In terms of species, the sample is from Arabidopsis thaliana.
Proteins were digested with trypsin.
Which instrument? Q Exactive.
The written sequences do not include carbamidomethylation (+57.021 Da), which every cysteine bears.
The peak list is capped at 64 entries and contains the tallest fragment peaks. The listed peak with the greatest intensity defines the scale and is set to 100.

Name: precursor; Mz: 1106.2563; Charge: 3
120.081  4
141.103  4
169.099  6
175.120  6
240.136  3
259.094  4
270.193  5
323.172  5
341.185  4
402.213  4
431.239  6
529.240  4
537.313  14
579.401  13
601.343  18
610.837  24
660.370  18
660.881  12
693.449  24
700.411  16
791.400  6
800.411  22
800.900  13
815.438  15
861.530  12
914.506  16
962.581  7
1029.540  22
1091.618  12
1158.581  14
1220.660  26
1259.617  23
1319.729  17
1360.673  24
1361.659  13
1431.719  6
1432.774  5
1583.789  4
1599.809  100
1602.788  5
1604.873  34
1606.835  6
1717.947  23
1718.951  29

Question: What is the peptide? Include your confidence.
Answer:
1. RIPIVNPATEEVIGDIPAATTEDVDVAVNAAR 0.99

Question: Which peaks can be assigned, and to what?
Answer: y1 = 175.12, y4 = 431.24, y6 = 601.34, y7 = 700.41, y8 = 815.44, y9 = 914.51, y10 = 1029.54, y11 = 1158.58, y12 = 1259.62, y13 = 1360.67, y14 = 1431.72, y16 = 1599.81, y16 2+ = 800.41, b2 = 270.19, b5 = 579.40, b6 = 693.45, b8 = 861.53, b9 = 962.58, b10 = 1091.62, b11 = 1220.66, b11 2+ = 610.84, b12 = 1319.73, b12 2+ = 660.37, b15 = 1604.87, b16 = 1717.95, y16-H2O 2+ = 791.40, b10-H2O 2+ = 537.31, int PA-CO = 141.10, int PA = 169.10, int PAA = 240.14, int EE = 259.09, int PAAT = 341.19, b16 iso1 = 1718.95

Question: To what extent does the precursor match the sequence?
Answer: Error in ppm: +4.8 (calculated m/z 1106.2510).

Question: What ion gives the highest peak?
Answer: m/z 1599.809 is y16: the last 16 residues (PAATTEDVDVAVNAAR), charge 1+.

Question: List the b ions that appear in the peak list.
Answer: b2, b5, b6, b8, b9, b10, b11, b12, b15 and b16.

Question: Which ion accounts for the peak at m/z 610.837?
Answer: That peak, m/z 610.837, is b11 2+: the first 11 residues (RIPIVNPATEE), charge 2+.